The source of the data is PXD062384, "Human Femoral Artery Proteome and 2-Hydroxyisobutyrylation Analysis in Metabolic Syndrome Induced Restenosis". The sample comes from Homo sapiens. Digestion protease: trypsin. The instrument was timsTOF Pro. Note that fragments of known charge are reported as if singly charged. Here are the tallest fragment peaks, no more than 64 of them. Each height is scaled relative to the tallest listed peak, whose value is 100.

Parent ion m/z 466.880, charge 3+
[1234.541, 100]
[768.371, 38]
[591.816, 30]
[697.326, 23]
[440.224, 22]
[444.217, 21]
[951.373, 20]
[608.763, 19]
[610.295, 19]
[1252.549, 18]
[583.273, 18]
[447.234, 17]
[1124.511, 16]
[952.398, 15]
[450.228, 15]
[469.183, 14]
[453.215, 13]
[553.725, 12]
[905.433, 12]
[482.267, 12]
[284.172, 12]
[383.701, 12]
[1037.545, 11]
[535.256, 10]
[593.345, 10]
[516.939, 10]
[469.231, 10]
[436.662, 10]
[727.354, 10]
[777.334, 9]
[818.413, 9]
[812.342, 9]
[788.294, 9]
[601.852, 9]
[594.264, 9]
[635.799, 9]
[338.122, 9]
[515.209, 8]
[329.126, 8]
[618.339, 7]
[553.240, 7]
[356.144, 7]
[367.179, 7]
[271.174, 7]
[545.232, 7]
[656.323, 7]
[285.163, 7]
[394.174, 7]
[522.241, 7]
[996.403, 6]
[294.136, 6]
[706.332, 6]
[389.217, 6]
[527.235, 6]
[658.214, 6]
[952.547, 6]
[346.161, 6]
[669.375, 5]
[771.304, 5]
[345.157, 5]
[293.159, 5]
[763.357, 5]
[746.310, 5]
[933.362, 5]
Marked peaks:
ion	m/z
y10-NH3	1234.541
y6	768.371
y5	697.326
y7-H2O++	444.217
y4	610.295
y3	447.234
b8	952.398
y7++	453.215
y7	905.433
y2	284.172
y9-H2O++	553.240
y8+++	346.161
b3-H2O	345.157
Peptide call: FQSMHASYYHK
Estimated confidence: very strong
Modifications: none
Monoisotopic mass: 1397.6187 Da
Matched intensity: 37%
Bonds covered: 7 of 10
Observed mass: 1397.618 Da